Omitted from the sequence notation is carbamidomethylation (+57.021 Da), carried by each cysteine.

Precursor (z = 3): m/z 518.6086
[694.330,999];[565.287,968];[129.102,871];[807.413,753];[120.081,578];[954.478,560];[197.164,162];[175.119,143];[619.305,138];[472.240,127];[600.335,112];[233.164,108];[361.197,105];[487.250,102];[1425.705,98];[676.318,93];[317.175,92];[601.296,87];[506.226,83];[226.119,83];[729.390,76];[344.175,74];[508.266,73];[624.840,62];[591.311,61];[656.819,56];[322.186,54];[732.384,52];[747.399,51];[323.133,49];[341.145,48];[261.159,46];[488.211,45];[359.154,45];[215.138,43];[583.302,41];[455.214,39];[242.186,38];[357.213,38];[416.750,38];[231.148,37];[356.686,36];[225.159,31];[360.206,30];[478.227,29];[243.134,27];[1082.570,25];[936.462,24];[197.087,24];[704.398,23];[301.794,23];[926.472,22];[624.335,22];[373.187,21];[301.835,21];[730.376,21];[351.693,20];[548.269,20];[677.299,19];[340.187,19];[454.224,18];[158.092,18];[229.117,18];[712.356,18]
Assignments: y1 +R at 175.119, y2 +W at 361.197, y3 +F at 508.266, y4 +G at 565.287, y5 +E at 694.330, y6 +L at 807.413, y7 +F at 954.478, y8 +K at 1082.570, y10++ +DD at 656.819, y11 +I at 1425.705, b2 +KI at 242.186, b3 +D at 357.213, b4 +D at 472.240, b5 +K at 600.335, b6 +F at 747.399, y1-NH3 at 158.092, y2-NH3 at 344.175, y5-H2O at 676.318, y5-NH3 at 677.299, b2-NH3 at 225.159, b3-NH3 at 340.187, b4-H2O at 454.224, b4-NH3 at 455.214, b5-NH3 at 583.302, b6-H2O at 729.390, b6-NH3 at 730.376, int LE-CO at 215.138, int ID at 229.117, int FL-CO at 233.164, int LE at 243.134, int FL at 261.159, int DDK at 359.154, int DDKF at 506.226, immonium F at 120.081
Suggested sequence: KIDDKFLEGFWR
Chance of being right: 99%
Modified residues: none
Formula: C74H108N18O19
Mass error: +0.1 ppm
Explained intensity: 71%
Protein match: Phosphoketolase (SMACR_06396, A0A8S8ZI62)
Protein positions: 314-325
Protein's organism: Sordaria macrospora
Neutral mass: 1552.804 Da
Stretches of unproven order: none

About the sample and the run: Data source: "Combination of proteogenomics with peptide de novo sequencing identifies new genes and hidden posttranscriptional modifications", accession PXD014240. Organism: Sordaria macrospora. Sample details: strain: R19027 (wild type); genotype: wild type; genome: PRJNA391581; material: mycelium; time: 7 days; medium: BMM liquid medium; method: trypsin digestion, pH 8. Peptides were produced with trypsin as the protease.